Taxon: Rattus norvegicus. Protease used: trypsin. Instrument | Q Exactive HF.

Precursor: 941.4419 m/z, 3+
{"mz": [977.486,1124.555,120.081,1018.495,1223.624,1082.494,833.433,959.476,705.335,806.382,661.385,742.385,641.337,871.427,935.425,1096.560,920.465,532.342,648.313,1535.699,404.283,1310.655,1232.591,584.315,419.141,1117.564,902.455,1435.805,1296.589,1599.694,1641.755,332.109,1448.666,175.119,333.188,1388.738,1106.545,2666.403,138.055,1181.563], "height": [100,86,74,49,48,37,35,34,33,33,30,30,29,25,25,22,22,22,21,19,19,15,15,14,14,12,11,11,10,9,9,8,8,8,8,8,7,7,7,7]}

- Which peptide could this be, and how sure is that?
  [TMTpro]-VGAEGDSGFVSSEDVFETGPAM[Oxidation]ASR - 0.99

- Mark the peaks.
  120.081 = immonium F; 175.119 = y1; 332.109 = int. SED; 333.188 = y3; 404.283 = b1; 419.141 = int. SSED; 532.342 = b3; 584.315 = y6-CH4SO; 641.337 = y7-CH4SO; 648.313 = y6; 661.385 = b4; 705.335 = y7; 742.385 = y8-CH4SO; 806.382 = y8; 833.433 = b6; 871.427 = y9-CH4SO; 902.455 = b7-H2O; 920.465 = b7; 935.425 = y9; 959.476 = b8-H2O; 977.486 = b8; 1018.495 = y10-CH4SO; 1082.494 = y10; 1096.560 = a9; 1106.545 = b9-H2O; 1117.564 = y11-CH4SO; 1124.555 = b9; 1181.563 = y11; 1223.624 = b10; 1232.591 = y12-CH4SO; 1296.589 = y12; 1310.655 = b11; 1448.666 = y14-CH4SO; 1535.699 = y15-CH4SO; 1599.694 = y15; 1641.755 = b14